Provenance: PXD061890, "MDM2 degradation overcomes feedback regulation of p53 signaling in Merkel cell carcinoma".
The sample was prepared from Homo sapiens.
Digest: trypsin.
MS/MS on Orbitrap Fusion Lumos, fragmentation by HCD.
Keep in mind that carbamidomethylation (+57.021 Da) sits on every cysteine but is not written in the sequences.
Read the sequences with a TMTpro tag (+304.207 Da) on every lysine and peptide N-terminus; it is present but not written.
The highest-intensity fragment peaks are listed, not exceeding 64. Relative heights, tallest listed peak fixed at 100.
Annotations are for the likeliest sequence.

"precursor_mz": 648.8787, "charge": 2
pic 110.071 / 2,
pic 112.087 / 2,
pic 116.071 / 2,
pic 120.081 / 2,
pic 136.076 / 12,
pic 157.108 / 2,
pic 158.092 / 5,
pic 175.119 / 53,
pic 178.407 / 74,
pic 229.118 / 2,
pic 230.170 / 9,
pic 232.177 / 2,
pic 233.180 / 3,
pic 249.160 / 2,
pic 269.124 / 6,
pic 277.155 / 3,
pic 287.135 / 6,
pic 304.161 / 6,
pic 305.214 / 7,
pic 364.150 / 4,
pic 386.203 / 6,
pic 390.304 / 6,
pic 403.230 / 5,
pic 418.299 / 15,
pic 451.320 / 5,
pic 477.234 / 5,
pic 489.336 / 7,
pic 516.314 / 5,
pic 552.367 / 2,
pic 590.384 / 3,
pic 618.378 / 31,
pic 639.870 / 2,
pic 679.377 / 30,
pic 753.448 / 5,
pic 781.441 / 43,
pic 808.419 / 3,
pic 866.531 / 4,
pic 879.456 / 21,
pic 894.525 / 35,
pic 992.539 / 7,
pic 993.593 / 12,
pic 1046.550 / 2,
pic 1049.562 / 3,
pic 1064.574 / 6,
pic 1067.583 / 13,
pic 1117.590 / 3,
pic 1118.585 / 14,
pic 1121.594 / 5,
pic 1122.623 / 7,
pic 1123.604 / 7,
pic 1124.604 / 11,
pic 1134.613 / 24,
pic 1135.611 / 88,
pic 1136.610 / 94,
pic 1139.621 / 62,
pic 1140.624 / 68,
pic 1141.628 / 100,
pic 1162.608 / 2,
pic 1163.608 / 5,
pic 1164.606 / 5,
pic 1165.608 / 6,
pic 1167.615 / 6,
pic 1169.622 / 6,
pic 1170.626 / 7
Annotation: Imm-R-NH3 at 112.09 | Imm-Y at 136.08 | y1-H2O at 157.11 | y1-NH3 at 158.09 | y1 at 175.12 | y2-NH3 at 287.14 | y2 at 304.16 | cleaved tag at 305.21 | int. AEY at 364.15 | y3-NH3 at 386.20 | a1 at 390.30 | y3 at 403.23 | b1 at 418.30 | int. AEYL at 477.23 | b2 at 489.34 | y4 at 516.31 | a3 at 590.38 | b3 at 618.38 | precursor-H2O²⁺ at 639.87 | y5 at 679.38 | a4 at 753.45 | b4 at 781.44 | y6 at 808.42 | a5 at 866.53 | y7 at 879.46 | b5 at 894.53 | b6 at 993.59
Putative peptide: LAEYLVER
Probability: 0.99
Alternative assignments: -
PTMs: only the fixed ones
Monoisotopic mass: 1295.7410 Da
Backbone bonds with an ion: 7 of 7
Source protein: Neuron navigator 1 (NAV1, Q8NEY1)